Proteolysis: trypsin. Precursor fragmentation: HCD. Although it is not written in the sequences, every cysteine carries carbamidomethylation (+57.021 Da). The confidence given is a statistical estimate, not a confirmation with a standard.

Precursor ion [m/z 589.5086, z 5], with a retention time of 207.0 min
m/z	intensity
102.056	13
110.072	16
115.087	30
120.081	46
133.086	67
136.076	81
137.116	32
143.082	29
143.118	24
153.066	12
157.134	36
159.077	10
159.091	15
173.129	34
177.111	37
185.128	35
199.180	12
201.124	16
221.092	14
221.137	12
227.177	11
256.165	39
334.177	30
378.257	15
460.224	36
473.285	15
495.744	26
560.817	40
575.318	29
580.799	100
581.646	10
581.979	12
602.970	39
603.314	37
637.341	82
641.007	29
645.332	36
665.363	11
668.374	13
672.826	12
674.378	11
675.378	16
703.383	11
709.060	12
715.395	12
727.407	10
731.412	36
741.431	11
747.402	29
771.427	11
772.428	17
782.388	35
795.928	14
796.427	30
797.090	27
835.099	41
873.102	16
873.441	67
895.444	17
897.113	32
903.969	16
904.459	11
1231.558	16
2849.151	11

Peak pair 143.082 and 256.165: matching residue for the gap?
gap=113.083; residue=leucine or isoleucine (L/I); residue mass=113.084

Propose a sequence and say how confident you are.
AALADDFDTPRVVDAILGLAHHGN[Deamidated]GQLR
Estimated confidence: very high, 98%

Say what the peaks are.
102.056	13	?
110.072	16	immonium H
115.087	30	a2
120.081	46	immonium F
133.086	67	?
136.076	81	?
137.116	32	?
143.082	29	b2
143.118	24	?
153.066	12	?
157.134	36	?
159.077	10	?
159.091	15	?
173.129	34	?
177.111	37	?
185.128	35	?
199.180	12	?
201.124	16	?
221.092	14	?
221.137	12	?
227.177	11	?
256.165	39	b3
334.177	30	?
378.257	15	?
460.224	36	y8^2
473.285	15	y4
495.744	26	y9^2
560.817	40	?
575.318	29	?
580.799	100	y11^2
581.646	10	?
581.979	12	?
602.970	39	?
603.314	37	?
637.341	82	y12^2
641.007	29	?
645.332	36	y6
665.363	11	?
668.374	13	?
672.826	12	?
674.378	11	?
675.378	16	y19^3
703.383	11	?
709.060	12	y20^3
715.395	12	?
727.407	10	?
731.412	36	?
741.431	11	?
747.402	29	y21^3
771.427	11	?
772.428	17	?
782.388	35	y7
795.928	14	?
796.427	30	y22^3
797.090	27	?
835.099	41	?
873.102	16	y24^3
873.441	67	?
895.444	17	?
897.113	32	?
903.969	16	?
904.459	11	?
1231.558	16	?
2849.151	11	?